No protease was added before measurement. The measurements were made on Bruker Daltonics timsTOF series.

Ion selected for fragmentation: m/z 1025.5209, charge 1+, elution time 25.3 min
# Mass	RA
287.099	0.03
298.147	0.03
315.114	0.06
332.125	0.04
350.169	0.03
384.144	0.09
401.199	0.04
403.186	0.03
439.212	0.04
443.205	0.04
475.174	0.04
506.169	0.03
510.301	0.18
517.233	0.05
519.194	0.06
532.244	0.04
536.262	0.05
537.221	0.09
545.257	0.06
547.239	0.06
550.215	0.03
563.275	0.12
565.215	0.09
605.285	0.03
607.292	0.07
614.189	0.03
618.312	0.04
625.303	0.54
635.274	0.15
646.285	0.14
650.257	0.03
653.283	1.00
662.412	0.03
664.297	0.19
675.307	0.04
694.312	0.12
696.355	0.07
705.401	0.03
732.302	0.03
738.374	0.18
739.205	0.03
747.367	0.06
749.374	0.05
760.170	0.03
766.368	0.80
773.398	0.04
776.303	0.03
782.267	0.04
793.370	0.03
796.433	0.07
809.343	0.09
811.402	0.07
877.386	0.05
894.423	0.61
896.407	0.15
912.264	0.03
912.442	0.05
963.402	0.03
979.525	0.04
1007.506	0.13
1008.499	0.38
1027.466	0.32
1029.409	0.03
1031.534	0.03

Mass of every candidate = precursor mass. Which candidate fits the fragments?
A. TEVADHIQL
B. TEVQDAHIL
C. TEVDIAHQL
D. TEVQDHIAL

A
Matched b and y ions stand at 6 for A, 2 for B, 3 for C and 2 for D.

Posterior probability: 95%
Runners-up: ITADDLHQL (prob. 5%)
Peaks accounted for (best match): 510.301 y4, 696.355 y6, 401.199 b4, 653.283 b6, 766.368 b7, 894.423 b8, 635.274 b6-H2O, 877.386 b8-NH3, 738.374 a7, 1007.506 prec-H2O, 1008.499 prec-NH3